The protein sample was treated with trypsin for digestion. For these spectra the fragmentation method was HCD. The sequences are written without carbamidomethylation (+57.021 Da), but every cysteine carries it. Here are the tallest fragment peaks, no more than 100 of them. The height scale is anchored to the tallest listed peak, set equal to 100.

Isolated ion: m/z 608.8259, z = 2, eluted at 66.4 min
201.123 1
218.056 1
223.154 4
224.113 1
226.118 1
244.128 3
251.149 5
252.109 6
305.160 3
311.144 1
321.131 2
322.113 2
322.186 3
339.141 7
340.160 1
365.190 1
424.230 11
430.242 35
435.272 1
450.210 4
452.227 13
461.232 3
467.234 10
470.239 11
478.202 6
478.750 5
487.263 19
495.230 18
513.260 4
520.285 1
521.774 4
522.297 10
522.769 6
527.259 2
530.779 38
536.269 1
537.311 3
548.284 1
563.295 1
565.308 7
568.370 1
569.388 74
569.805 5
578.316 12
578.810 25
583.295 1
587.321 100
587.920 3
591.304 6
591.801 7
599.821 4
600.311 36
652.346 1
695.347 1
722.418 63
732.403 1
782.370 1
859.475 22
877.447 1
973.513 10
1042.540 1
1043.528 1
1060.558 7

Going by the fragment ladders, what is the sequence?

The precursor, m/z 608.8259 with charge state 2+, has neutral mass 1215.637 Da.

y series, C-terminal end first, starting from the mass of water plus a proton (19.018):
y2 322.186: +303.168 = a gap that could be F + R
y3 435.272: +113.086 = L/I
y4 522.297: +87.025 = S
y6 722.418: +200.121 = a gap that could be L/I + S, or T + V
y7 859.475: +137.057 = H
y8 973.513: +114.038 = N
y9 1060.558: +87.045 = S
Step from the final y ion to the whole peptide (MH+): 156.09 = a gap that could be R, or G + V

From the N-terminus, the b series, with one proton (1.007) as its origin:
b2 244.128: +243.121 = a gap that could be D + K, or G + W, or R + S
b4 495.230: +251.102 = a gap that could be H + N
b6 695.347: +200.117 = a gap that could be L/I + S, or T + V
b7 782.370: +87.023 = S
b9 1042.540: +260.170 = a gap that could be F + L/I
Between the last b ion and the whole peptide (MH+ - H2O): 156.09 = R

b 1042.540 plus y 322.186 differs from the neutral mass plus two protons by 147.07 = F

Reading, N- to C-terminus: [156.09 Da]SNH[200.117 Da]SLFR (unresolved stretches are given as masses). Leu and Ile weigh the same, so both are written L.

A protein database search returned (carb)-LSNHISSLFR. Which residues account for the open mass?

156.09: (carb)-L, 156.090 by calculation
200.117: IS, 200.116 by calculation
Peptide mass: 1215.636 Da (calculated).

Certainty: very high
Assigned peaks: y6 (722.418), y9++ (530.779), prec-NH3++ (600.311), y7++ (430.242), y7 (859.475), y8++ (487.263), b4 (495.230), int. SNHI (452.227), a4 (467.234), y4 (522.297), y8 (973.513), y9 (1060.558), int. SNH (339.141), b4-NH3 (478.202), int. NH (252.109), y8-NH3++ (478.750), int. HI (251.149), b9-NH3++ (513.260), prec-H2O++ (599.821), int. HI-CO (223.154), b9++ (521.774), y2-NH3 (305.160), b2 (244.128), y2 (322.186), int. SNH-H2O (321.131), b3-H2O (340.160), y3 (435.272), int. IS (201.123), b6 (695.347), b2-H2O (226.118), b8-H2O (877.447), int. NH-CO (224.113), int. NHI (365.190), y9-NH3 (1043.528), b9 (1042.540), b7 (782.370)